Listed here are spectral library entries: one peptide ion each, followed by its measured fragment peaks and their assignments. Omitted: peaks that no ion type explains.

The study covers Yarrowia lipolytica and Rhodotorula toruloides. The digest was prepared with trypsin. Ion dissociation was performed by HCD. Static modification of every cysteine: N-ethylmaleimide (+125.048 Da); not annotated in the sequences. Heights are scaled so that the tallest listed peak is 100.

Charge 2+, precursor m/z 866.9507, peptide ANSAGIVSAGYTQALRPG
	173.090=6 (y2)
	186.086=4 (b2)
	255.106=5 (b3-H2O)
	273.118=5 (b3)
	326.144=5 (b4-H2O)
	327.130=2 (b4-NH3)
	329.189=16 (y3)
	344.156=2 (b4)
	383.165=3 (b5-H2O)
	384.149=12 (b5-NH3)
	401.176=8 (b5)
	442.275=3 (y4)
	486.266=10 (a6)
	496.250=5 (b6-H2O)
	497.233=15 (b6-NH3)
	513.311=6 (y5)
	514.261=7 (b6)
	585.332=3 (a7)
	595.321=2 (b7-H2O)
	596.302=12 (b7-NH3)
	613.327=3 (b7)
	641.373=3 (y6)
	683.333=2 (b8-NH3)
	742.420=12 (y7)
	857.941=2 (precursor-H2O(2+))
	905.484=9 (y8)
	962.504=44 (y9)
	1033.542=30 (y10)
	1120.573=100 (y11)
	1201.636=3 (y12-H2O)
	1219.641=89 (y12)
	1332.725=10 (y13)
	1389.747=28 (y14)
	1460.787=4 (y15)
	1547.834=3 (y16)
	1560.813=5 (b16)
Conf.: 99%

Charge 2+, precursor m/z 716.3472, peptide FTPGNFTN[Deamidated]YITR
	120.080=3 (imm(F))
	155.081=3 (int PG)
	175.118=1 (y1)
	221.128=9 (a2)
	249.123=5 (b2)
	269.124=4 (int PGN)
	276.166=2 (y2)
	389.250=2 (y3)
	416.192=2 (int PGNF)
	552.313=5 (y4)
	583.285=5 (y10-H2O(2+))
	583.778=6 (y10-NH3(2+))
	592.290=100 (y10(2+))
	632.267=2 (int PGNFTN[Deamidated])
	642.814=4 (y11(2+))
	667.339=3 (y5)
	707.342=5 (precursor-H2O(2+))
	768.386=10 (y6)
	915.453=7 (y7)
	1029.495=6 (y8)
	1086.516=11 (y9)
	1183.568=23 (y10)
Conf.: 99%